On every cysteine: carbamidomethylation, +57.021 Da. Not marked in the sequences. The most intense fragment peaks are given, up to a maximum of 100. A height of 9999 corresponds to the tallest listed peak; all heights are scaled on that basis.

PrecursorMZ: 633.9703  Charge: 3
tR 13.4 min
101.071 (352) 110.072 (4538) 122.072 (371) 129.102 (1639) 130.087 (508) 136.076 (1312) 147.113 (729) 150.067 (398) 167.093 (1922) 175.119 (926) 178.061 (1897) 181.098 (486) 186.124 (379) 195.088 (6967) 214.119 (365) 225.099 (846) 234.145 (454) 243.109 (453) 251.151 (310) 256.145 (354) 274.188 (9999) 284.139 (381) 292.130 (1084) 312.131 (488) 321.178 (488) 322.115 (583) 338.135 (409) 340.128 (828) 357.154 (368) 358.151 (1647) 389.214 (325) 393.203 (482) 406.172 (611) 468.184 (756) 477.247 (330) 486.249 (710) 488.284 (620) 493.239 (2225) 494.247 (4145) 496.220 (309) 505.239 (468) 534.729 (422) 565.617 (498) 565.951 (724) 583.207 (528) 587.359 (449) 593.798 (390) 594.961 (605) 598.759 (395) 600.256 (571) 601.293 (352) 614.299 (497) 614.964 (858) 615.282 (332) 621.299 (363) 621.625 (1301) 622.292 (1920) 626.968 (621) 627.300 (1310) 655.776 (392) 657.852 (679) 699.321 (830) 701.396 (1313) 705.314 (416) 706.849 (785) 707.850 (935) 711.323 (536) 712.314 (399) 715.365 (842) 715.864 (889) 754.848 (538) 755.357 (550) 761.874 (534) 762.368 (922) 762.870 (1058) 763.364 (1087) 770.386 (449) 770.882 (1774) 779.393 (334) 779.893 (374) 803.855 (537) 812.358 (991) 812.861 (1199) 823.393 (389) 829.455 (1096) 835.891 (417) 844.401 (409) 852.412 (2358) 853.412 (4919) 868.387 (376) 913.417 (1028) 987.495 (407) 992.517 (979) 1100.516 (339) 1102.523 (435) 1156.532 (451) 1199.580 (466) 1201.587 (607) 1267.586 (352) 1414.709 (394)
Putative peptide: GHYQNVVDVREEH[Oxidation]SSK [leaning, 70%]
Precursor neutral mass: 1898.889 Da
Annotated peaks: 147.11 = y1; 234.15 = y2; 321.18 = y3; 987.50 = y8; 494.25 = y8^2; 1102.52 = y9; 1201.59 = y10; 601.29 = y10^2; 1414.71 = y12; 707.85 = y12^2; 853.41 = y14^2; 614.96 = y15^3; 195.09 = b2; 358.15 = b3; 600.26 = b5; 699.32 = b6; 913.42 = b8; 129.10 = y1-18; 130.09 = y1-17; 762.87 = y13-18^2; 763.36 = y13-17^2; 844.40 = y14-18^2; 868.39 = b15-18^2; 167.09 = a2; 406.17 = int(YQN); 505.24 = int(YQNV); 101.07 = imm. Q; 110.07 = imm. H; 136.08 = imm. Y

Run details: Sample source (organism): Homo sapiens. Sample conditions: material: sperm; extract: acid-extracted protamines, gel bands of protamine 1 and 2. The proteins had been digested by trypsin. Mass spectrometer used: Orbitrap Fusion Lumos.